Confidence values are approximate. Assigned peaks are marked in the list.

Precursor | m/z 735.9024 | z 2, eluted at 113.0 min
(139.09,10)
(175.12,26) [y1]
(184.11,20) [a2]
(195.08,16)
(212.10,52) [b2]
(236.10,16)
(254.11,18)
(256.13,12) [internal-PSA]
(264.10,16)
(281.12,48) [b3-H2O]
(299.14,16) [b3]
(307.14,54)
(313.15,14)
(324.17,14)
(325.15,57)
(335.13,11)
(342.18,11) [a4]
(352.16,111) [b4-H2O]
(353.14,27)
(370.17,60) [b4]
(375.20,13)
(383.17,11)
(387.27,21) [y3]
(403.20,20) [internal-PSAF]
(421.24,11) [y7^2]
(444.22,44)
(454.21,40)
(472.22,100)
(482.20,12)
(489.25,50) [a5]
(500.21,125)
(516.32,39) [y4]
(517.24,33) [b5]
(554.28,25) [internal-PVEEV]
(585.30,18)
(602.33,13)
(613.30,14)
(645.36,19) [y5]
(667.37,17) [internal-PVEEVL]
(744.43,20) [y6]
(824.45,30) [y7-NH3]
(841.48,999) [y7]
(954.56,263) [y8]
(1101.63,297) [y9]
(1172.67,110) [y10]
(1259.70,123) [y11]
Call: (cam)-GPSAFIPVEEVLR
Match confidence: possible
Alternative assignments: n/a

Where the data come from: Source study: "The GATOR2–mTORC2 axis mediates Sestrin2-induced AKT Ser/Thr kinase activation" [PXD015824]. Organism: Homo sapiens. Sample details: strain: HepG2; material: cell lysate; extract: anti-Flag pull-down; time: 24 h after adenovirus. Cleaved with trypsin. Instrument: Orbitrap Fusion; fragmentation: HCD.